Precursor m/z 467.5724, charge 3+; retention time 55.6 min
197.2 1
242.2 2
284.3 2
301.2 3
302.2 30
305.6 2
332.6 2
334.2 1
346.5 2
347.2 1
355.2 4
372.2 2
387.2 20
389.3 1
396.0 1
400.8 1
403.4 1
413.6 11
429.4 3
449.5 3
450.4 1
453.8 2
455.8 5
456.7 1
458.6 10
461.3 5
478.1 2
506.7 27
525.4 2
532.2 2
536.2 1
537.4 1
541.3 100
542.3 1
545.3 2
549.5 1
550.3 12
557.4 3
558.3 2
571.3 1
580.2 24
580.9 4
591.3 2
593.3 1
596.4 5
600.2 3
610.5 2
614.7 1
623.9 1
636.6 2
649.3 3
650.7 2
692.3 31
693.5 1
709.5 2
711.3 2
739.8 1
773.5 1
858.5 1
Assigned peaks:
y_2-H2O	284.3
y_2	302.2
y_5(2+)	305.6
b_3-NH3	372.2
b_7-H2O(2+) or y_10(3+)	387.2
y_7(2+)	413.6
y_8(2+)	478.1
y_9(2+)	506.7
b_10-H2O(2+)	541.3
b_10(2+)	550.3
b_5-H2O	557.4
y_10(2+)	580.2
Suggested sequence: QLFGESEGK[Label:13C(6)15N(2)]DFK[Label:13C(6)15N(2)]
Reliability: 99%
Could also be: none
Formula: C50[13C]12H93N11[15N]4O21; Theoretical neutral mass: 1399.6954 Da; Matched intensity: 64%; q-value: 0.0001; Neutral mass: 1399.695 Da

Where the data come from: The sample was prepared from Staphylococcus aureus subsp. aureus str. Newman. Cleavage enzyme: trypsin. Method used for fragmentation: CID. Fragments were measured at unit resolution, so match them within 0.5 m/z.